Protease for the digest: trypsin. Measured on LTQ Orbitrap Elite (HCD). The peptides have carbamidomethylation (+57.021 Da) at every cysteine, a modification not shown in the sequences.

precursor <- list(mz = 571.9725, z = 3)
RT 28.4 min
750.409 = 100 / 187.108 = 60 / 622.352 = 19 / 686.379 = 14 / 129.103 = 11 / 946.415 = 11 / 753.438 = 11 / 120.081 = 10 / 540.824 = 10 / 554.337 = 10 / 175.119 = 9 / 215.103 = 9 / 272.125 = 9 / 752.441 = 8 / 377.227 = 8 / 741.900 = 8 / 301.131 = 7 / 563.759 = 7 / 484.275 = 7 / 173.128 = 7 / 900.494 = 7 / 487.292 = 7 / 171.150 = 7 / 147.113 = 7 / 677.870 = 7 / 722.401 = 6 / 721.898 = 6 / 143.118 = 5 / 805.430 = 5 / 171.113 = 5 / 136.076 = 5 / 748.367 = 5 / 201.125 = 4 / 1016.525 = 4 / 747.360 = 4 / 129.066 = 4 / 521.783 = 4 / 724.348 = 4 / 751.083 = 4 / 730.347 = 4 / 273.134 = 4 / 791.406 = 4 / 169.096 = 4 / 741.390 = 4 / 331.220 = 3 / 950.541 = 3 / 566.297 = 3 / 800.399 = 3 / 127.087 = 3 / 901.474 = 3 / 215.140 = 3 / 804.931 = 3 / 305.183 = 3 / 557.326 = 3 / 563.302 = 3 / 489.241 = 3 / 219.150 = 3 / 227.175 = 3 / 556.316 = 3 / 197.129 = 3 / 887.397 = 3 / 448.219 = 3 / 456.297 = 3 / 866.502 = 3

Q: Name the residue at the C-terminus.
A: Arginine (R).

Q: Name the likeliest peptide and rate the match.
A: DVGAQYIIIGHSERR, probability 99%

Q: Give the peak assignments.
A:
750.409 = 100 [y13(2+)] / 187.108 = 60 [a2] / 622.352 = 19 [y10(2+)] / 686.379 = 14 [y11(2+)] / 129.103 = 11 [?] / 946.415 = 11 [?] / 753.438 = 11 [?] / 120.081 = 10 [?] / 540.824 = 10 [?] / 554.337 = 10 [?] / 175.119 = 9 [y1] / 215.103 = 9 [b2] / 272.125 = 9 [b3] / 752.441 = 8 [?] / 377.227 = 8 [?] / 741.900 = 8 [y13-17(2+)] / 301.131 = 7 [?] / 563.759 = 7 [?] / 484.275 = 7 [y8(2+)] / 173.128 = 7 [?] / 900.494 = 7 [?] / 487.292 = 7 [?] / 171.150 = 7 [?] / 147.113 = 7 [?] / 677.870 = 7 [y11-17(2+)] / 722.401 = 6 [y12(2+) 13C] / 721.898 = 6 [y12(2+)] / 143.118 = 5 [int IG-28] / 805.430 = 5 [?] / 171.113 = 5 [int IG] / 136.076 = 5 [immonium Y] / 748.367 = 5 [?] / 201.125 = 4 [?] / 1016.525 = 4 [?] / 747.360 = 4 [?] / 129.066 = 4 [int GA] / 521.783 = 4 [?] / 724.348 = 4 [y6-17] / 751.083 = 4 [?] / 730.347 = 4 [b7-17] / 273.134 = 4 [?] / 791.406 = 4 [?] / 169.096 = 4 [?] / 741.390 = 4 [?] / 331.220 = 3 [y2] / 950.541 = 3 [?] / 566.297 = 3 [precursor-17(3+)] / 800.399 = 3 [?] / 127.087 = 3 [?] / 901.474 = 3 [?] / 215.140 = 3 [?] / 804.931 = 3 [?] / 305.183 = 3 [?] / 557.326 = 3 [?] / 563.302 = 3 [?] / 489.241 = 3 [?] / 219.150 = 3 [?] / 227.175 = 3 [int II] / 556.316 = 3 [?] / 197.129 = 3 [?] / 887.397 = 3 [?] / 448.219 = 3 [?] / 456.297 = 3 [?] / 866.502 = 3 [?]

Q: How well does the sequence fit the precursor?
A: theoretical_mz=571.9725; error=-0.1 ppm.

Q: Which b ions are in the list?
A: b2 and b3.

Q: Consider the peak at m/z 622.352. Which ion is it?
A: Peak at m/z 622.352, assigned y10(2+): the last 10 residues (YIIIGHSERR), charge 2+.